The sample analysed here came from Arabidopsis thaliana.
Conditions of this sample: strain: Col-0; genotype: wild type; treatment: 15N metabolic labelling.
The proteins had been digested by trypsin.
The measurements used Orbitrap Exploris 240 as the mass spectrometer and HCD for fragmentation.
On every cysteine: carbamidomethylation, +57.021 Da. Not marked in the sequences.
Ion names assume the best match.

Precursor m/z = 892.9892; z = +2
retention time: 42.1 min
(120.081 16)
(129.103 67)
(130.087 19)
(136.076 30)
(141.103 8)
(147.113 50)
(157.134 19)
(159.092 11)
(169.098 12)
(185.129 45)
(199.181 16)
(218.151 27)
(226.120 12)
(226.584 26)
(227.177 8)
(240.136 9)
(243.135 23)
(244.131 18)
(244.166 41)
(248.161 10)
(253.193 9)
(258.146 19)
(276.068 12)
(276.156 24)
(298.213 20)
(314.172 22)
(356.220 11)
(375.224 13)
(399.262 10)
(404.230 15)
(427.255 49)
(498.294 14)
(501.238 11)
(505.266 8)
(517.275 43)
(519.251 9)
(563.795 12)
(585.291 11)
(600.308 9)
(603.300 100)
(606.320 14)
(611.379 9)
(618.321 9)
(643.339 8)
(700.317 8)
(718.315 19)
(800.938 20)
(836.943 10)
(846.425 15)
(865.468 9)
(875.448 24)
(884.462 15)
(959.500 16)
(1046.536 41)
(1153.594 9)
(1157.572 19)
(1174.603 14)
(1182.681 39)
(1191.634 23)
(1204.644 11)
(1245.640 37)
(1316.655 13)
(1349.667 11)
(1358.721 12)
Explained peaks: y1-H2O 129.103; y1-NH3 130.087; y1 147.113; a2 157.134; b2 185.129; internal LE 243.135; internal KD 244.131; y2-H2O 258.146; y2 276.156; b3 298.213; internal ALE 314.172; internal LEL 356.220; a4 399.262; b4 427.255; y5-H2O 585.291; y5 603.300; b6 611.379; y6-H2O 700.317; y14++ 800.938; y7 846.425; precursor-NH3++ 884.462; y8 959.500; y9 1046.536; y10-NH3 1157.572; y10 1174.603; b11 1182.681; y11 1245.640; y12 1358.721
Top candidate: IALELAQSLKDPTEEK
Chance of being right: 99%
Modifications: none
Chemical formula: C78H133N19O28
Mass error: +4.0 ppm
Share of listed intensity explained: 58%
Observed mass: 1783.964 Da